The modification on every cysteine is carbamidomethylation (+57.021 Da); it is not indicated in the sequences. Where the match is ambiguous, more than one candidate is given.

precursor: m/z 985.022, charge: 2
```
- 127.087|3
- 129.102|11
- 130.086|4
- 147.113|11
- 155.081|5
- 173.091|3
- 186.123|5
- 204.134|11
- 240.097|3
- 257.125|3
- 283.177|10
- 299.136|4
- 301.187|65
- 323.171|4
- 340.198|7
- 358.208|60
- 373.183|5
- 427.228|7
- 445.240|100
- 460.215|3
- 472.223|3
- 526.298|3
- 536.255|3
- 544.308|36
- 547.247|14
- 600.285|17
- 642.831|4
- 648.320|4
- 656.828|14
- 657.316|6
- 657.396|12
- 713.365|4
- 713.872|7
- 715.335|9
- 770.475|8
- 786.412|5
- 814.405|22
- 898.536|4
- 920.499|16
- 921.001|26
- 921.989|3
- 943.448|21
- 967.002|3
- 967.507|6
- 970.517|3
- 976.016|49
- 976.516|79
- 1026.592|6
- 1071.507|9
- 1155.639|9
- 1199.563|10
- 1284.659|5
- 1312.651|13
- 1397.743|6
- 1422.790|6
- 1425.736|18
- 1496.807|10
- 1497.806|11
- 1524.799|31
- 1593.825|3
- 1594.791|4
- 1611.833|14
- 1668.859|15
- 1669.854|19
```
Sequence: ESRSSPAVEQQLLVSGPGK (prob. 0.99)
Molecular formula: C83H141N25O30
Calculated mass: 1968.0276 Da
Bond coverage: 16 of 18
Species: Homo sapiens
Measured neutral mass: 1968.029 Da
Order not fixed by the main ion series: S2-R3, P6-A7
Identified fragments:
445.240  y5
976.516  p-H2O 2+ isotope
301.187  y3
358.208  y4
976.016  p-H2O 2+
544.308  y6
1524.799  b14
921.001  y18 2+ isotope
814.405  b8
943.448  b9
1669.854  b16 isotope
1425.736  b13
600.285  b11 2+
920.499  y18 2+
1668.859  b16
1611.833  b15
656.828  b12 2+
547.247  b5
1312.651  b12
657.396  y7
204.134  y2
147.113  y1
129.102  y1-H2O
1497.806  a14 isotope
1496.807  a14
1199.563  b11
283.177  y3-H2O
1155.639  y11
715.335  b7
1071.507  b10
770.475  y8
427.228  y5-H2O
340.198  y4-H2O
1422.790  y14
1026.592  y10
1397.743  a13
186.123  y2-H2O
373.183  b3
786.412  a8
1284.659  a12
155.081  internal-GP
898.536  y9
299.136  internal-SGPG
130.086  y1-NH3
648.320  b12-NH3 2+
713.365  b13 2+
1594.791  b15-NH3
460.215  b4
127.087  internal-GP-CO
536.255  b10 2+
257.125  internal-QQ
472.223  b9 2+
1593.825  b15-H2O
526.298  y6-H2O

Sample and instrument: Sample origin: Homo sapiens. The sample: method: Q Exactive, LC-MS/MS. The protein sample was treated with trypsin for digestion. Fragmentation technique: HCD.